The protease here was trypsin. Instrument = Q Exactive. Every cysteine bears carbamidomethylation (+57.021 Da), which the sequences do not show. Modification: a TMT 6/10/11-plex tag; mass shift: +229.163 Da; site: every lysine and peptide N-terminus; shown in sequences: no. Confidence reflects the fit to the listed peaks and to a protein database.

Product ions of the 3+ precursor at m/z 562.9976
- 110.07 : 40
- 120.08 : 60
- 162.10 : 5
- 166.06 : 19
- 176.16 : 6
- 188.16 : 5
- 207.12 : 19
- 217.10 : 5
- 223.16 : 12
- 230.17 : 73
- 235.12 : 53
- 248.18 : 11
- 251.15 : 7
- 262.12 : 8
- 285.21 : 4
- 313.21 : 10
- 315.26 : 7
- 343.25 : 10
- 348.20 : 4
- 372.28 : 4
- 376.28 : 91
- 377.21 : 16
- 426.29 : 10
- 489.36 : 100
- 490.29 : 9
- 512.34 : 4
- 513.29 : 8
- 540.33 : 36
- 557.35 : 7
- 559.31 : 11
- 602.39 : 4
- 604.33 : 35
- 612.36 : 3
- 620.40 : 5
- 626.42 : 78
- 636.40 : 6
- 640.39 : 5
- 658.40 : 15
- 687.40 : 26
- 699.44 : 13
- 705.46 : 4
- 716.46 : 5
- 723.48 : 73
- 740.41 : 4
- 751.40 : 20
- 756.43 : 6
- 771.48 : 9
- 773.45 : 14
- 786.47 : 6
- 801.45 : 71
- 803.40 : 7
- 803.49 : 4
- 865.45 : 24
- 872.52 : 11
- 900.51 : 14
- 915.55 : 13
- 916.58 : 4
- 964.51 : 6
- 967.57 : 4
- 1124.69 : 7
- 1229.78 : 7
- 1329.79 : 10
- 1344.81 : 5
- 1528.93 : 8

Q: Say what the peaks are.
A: 376.28 [y_1], 489.36 [y_2], 626.42 [y_3], 723.48 [y_4], 377.21 [b_1], 490.29 [b_2], 604.33 [b_3], 751.40 [b_4], 865.45 [b_5], 964.51 [b_6], 705.46 [y_4-H2O], 426.29 [b_2-CH4SO], 540.33 [b_3-CH4SO], 687.40 [b_4-CH4SO], 801.45 [b_5-CH4SO], 900.51 [b_6-CH4SO], 207.12 [int. PH-CO], 223.16 [int. HI-CO], 235.12 [int. PH], 251.15 [int. HI], 262.12 [int. NF], 348.20 [int. PHI], 110.07 [imm. H], 120.08 [imm. F], 230.17 [whole tag]

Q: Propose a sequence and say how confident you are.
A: M[Oxidation]LNFNVPHIK (0.99)

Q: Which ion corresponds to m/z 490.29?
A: That peak, m/z 490.29, is b_2: the first 2 residues (ML), charge 1+.